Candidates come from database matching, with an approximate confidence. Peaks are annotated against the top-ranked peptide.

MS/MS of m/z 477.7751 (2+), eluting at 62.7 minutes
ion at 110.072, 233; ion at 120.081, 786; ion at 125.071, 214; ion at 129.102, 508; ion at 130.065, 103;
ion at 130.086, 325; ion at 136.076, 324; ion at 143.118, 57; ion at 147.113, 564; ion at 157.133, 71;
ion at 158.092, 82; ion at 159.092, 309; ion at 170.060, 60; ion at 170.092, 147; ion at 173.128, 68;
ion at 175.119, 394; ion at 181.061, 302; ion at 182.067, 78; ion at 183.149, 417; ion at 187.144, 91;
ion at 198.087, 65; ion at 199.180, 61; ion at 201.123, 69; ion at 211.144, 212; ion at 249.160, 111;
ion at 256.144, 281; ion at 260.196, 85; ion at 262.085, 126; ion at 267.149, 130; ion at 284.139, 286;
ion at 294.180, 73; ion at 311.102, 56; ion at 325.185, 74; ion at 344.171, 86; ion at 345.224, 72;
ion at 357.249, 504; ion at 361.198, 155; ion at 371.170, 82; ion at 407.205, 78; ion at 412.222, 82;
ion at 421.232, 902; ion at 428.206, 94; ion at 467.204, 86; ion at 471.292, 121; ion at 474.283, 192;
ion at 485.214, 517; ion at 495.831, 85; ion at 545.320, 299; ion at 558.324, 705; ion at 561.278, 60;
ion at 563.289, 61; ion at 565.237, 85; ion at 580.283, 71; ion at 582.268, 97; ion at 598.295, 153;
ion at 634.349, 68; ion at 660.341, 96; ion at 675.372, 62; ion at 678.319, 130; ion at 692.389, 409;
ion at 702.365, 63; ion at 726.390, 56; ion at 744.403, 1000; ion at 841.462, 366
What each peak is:
ion	m/z
y(1) +K	147.113
y(2) +L	260.196
y(3) +P	357.249
y(4) +N	471.292
y(5) +S	558.324
y(6) +W	744.403
y(7) +P	841.462
y(7) 2+	421.232
b(2) +LP	211.144
b(5) +WSN	598.295
y(1)-H2O	129.102
y(1)-NH3	130.086
y(6)-H2O	726.390
y(7)-H2O 2+	412.222
b(5)-H2O	580.283
b(6)-NH3	678.319
a(2)	183.149
int PW-CO	256.144
int PW	284.139
int NPL	325.185
int PWS	371.170
int PWSN	485.214
int PWSNP	582.268
W immonium	159.092
Matches:
1. LPWSNPLK (prob. 99%)
Formula: C46H71N11O11
Monoisotopic mass: 953.5335 Da
Intensity explained: 58%
Protein's organism: Homo sapiens
Order not shown by the fragments: none

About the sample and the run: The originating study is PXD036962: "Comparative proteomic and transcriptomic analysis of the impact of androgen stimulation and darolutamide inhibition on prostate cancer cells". Sample source (organism): Homo sapiens. Conditions of this sample: strain: VCaP; material: prostate cancer cell line. The protein sample was treated with trypsin for digestion. Note that the data were acquired on Q Exactive Plus with HCD fragmentation.